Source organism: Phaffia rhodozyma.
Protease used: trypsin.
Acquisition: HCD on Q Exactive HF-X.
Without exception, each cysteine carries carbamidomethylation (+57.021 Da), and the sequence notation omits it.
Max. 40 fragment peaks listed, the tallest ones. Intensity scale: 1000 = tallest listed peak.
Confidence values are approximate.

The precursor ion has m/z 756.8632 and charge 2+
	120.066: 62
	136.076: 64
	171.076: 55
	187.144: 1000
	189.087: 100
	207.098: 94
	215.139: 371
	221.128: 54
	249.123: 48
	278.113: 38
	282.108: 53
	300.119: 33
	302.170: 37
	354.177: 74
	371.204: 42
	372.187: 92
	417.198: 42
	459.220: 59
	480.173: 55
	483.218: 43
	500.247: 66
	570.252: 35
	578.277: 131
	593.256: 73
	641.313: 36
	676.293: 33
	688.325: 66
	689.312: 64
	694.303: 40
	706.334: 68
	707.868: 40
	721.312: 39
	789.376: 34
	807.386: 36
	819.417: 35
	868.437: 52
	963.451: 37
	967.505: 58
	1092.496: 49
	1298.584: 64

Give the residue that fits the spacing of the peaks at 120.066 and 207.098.
For a gap of 87.032, the match is serine (S), with residue mass 87.032.

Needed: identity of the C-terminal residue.
Threonine, i.e. T.

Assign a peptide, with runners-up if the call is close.
TLSDYNIQK[GG]EST
Match probability: 99%
Runners-up: none close

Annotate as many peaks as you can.
a2 (187.14), b2 (215.14), y4 (578.28), y2-H2O (189.09), y2 (207.10), K[GG]E internal (372.19), K[GG]E-H2O internal (354.18), y5 (706.33), QK[GG]E internal (500.25), y5-H2O (688.33), imm. Y (136.08), y5-NH3 (689.31), y10 (1298.58), y1 (120.07), K[GG]ES internal (459.22), SDYN internal (480.17), b4 (417.20), QK[GG] internal (371.20), b6 (694.30), YN internal (278.11), b3 (302.17), b7 (807.39), y6 (819.42), b7-H2O (789.38), b6-H2O (676.29)

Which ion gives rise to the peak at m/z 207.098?
The ion at m/z 207.098 is y2, corresponding to the last 2 residues (ST), charge 1+.

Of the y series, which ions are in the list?
y1, y2, y4, y5, y6 and y10.

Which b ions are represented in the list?
b2, b3, b4, b6 and b7.

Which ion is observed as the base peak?
m/z 187.144, ion a2, the first 2 residues (TL), charge 1+, minus CO.